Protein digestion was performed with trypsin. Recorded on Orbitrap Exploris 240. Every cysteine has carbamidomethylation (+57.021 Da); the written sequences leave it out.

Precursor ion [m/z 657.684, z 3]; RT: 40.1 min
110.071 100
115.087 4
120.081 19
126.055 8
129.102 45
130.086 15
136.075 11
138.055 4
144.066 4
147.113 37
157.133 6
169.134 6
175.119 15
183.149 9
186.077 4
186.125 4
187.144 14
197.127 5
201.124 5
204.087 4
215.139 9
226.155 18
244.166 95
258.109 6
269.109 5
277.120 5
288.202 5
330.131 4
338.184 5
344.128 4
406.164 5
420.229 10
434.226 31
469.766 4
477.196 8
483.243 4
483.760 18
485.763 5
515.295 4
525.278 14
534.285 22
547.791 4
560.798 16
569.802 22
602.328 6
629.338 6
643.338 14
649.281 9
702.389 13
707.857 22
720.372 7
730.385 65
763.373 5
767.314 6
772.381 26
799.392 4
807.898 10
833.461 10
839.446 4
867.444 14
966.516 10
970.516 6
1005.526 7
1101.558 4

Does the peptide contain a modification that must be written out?
Nope.

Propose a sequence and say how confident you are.
RISASSQHVTAFEEAIPK
Posterior probability: 99%

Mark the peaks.
y1 at 147.113, y2 at 244.166, y9 at 1005.526, b5 at 515.295, b6 at 602.328, b7 at 730.385, b8 at 867.444, b8^2 at 434.226, b9 at 966.516, b9^2 at 483.760, b10^2 at 534.285, b11^2 at 569.802, b12^2 at 643.338, b13^2 at 707.857, b14^2 at 772.381, b15^2 at 807.898, y1-H2O at 129.102, y1-NH3 at 130.086, y2-H2O at 226.155, b10-H2O^2 at 525.278, b11-H2O^2 at 560.798, b14-H2O^2 at 763.373, b15-NH3^2 at 799.392, a7 at 702.389, a8 at 839.446, internal IS at 201.124, internal FE at 277.120, internal EEA at 330.131, internal HVT at 338.184, internal FEE at 406.164, internal AFEE at 477.196, immonium H at 110.071, immonium F at 120.081

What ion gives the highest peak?
m/z 110.071 represents immonium H, namely the immonium ion of histidine.